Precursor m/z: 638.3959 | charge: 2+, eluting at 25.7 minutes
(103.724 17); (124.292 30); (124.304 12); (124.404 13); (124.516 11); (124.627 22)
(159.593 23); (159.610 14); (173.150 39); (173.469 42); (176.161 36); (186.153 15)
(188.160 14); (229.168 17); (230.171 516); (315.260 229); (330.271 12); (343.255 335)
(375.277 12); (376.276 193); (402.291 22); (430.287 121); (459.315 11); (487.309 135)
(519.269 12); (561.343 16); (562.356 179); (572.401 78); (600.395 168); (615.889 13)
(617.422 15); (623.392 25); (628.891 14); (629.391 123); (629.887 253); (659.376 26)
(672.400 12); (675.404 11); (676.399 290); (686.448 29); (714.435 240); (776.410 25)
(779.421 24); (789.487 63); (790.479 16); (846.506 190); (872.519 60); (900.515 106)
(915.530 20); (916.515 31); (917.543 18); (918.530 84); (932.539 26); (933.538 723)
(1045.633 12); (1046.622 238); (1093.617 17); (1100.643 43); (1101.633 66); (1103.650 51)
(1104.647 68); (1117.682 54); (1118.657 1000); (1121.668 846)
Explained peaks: 376.276 -> y1, 562.356 -> y2, 676.399 -> y3, 789.487 -> y4, 846.506 -> y5, 933.538 -> y6, 343.255 -> b1, 430.287 -> b2, 487.309 -> b3, 600.395 -> b4, 714.435 -> b5, 900.515 -> b6, 659.376 -> y3-NH3, 915.530 -> y6-H2O, 916.515 -> y6-NH3, 315.260 -> a1, 402.291 -> a2, 459.315 -> a3, 572.401 -> a4, 872.519 -> a6, 629.391 -> p-H2O^2+, 629.887 -> p-NH3^2+, 230.171 -> cleaved tag
ID: (tmt)-ISGINWK(tmt) (0.99)
Mods: a TMT 6/10/11-plex tag on the N-terminus and a TMT 6/10/11-plex tag on K7
Molecular formula: C54[13C]8H100N12[15N]2O14
Error: +1.6 ppm
Matched intensity: 57%
Bonds covered: 6 of 6
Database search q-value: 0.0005
Neutral mass: 1274.777 Da

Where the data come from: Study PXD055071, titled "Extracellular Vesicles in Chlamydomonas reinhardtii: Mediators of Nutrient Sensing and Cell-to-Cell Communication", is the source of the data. The origin of the sample is Chlamydomonas reinhardtii. Recorded for this sample: material: extracellular vesicles from culture medium. Digestion was done with trypsin. Fragmentation: HCD; instrument: Orbitrap Fusion.